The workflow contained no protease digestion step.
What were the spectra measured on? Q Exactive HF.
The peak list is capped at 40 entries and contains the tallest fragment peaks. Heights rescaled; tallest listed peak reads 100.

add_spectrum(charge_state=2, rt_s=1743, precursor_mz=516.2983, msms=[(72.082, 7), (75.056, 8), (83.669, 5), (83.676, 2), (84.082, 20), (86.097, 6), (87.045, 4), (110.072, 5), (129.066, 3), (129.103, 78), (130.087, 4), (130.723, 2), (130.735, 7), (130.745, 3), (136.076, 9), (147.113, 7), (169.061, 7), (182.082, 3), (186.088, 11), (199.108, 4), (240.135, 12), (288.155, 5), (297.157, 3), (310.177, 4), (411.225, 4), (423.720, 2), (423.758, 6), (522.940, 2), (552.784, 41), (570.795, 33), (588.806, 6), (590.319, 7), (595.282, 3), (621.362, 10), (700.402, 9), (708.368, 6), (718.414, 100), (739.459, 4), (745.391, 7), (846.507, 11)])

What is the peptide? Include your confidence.
#1 GQKPPLTYK (confidence 99%)

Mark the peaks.
y(6) = 718.414; y(1)-H2O = 129.103; immonium K-NH3 = 84.082; b(2) = 186.088; y(7) = 846.507; y(6)-H2O = 700.402; immonium Y = 136.076; y(1) = 147.113; b(2)-NH3 = 169.061; y(7)^2 = 423.758; immonium L/I = 86.097; y(1)-NH3 = 130.087; y(3) = 411.225; y(2) = 310.177; b(3)-NH3 = 297.157

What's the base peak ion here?
m/z 718.414 represents y(6), namely the last 6 residues (PPLTYK), charge 1+.